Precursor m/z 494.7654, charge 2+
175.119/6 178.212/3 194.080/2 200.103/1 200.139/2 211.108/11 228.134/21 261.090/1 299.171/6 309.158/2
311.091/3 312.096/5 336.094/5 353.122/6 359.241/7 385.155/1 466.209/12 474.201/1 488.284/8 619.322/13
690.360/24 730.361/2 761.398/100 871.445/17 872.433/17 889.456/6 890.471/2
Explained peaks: {"y1": 175.119, "QA internal": 200.103, "a2": 200.139, "b2-NH3": 211.108, "b2": 228.134, "ME internal": 261.090, "b3": 299.171, "y3": 359.241, "y4": 488.284, "y5": 619.322, "y6": 690.360, "y7": 761.398, "y8-H2O": 871.445, "y8-NH3": 872.433, "y8": 889.456}
Call: VQAAMEALR
Confidence: very high
Modified residues: none
Formula: C41H73N13O13S
Theoretical neutral mass: 987.5172 Da
Mass error: -0.9 ppm
Cleavages seen: 7 of 8
Protein match: Glucose-fructose oxidoreductase domain-containing protein 1 (LOC113497061, A0A7E5VVD2)

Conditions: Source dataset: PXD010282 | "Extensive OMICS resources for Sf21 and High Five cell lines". The study covers Spodoptera frugiperda and Trichoplusia ni. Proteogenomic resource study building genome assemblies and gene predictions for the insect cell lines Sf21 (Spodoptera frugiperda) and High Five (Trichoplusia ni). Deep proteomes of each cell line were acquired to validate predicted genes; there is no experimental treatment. The sample: strain: High Five; material: cells; extract: tryptic peptides, high pH reversed-phase prefractionated; method: MaxQuant Andromeda peak list, HCD FTMS. Enzymatic digestion was performed using trypsin. Charge deconvolution was applied to those fragments whose charge was readable.